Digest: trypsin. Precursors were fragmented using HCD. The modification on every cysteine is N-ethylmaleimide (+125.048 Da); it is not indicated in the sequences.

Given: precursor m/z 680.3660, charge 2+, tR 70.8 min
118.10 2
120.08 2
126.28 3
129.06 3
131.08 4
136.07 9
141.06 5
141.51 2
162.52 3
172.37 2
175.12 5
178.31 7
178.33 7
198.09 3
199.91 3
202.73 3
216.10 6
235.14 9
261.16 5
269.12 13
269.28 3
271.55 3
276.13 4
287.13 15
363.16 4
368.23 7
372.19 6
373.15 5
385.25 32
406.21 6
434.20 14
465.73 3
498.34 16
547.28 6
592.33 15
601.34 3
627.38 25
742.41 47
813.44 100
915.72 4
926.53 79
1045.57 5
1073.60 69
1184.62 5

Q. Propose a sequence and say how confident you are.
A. ASQFLADELPIR
Probability: 99%

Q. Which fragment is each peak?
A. y1 = 175.12; y3 = 385.25; y4 = 498.34; y5 = 627.38; y6 = 742.41; y7 = 813.44; y8 = 926.53; y9 = 1073.60; y10++ = 601.34; b3 = 287.13; b4 = 434.20; b5 = 547.28; y3-NH3 = 368.23; y10-NH3 = 1184.62; y10-H2O++ = 592.33; b2-H2O = 141.06; b3-H2O = 269.12; a2 = 131.08; a4 = 406.21; SQ-H2O internal = 198.09; SQ internal = 216.10; FL internal = 261.16; QF internal = 276.13; SQF internal = 363.16; imm(F) = 120.08

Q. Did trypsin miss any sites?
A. None present.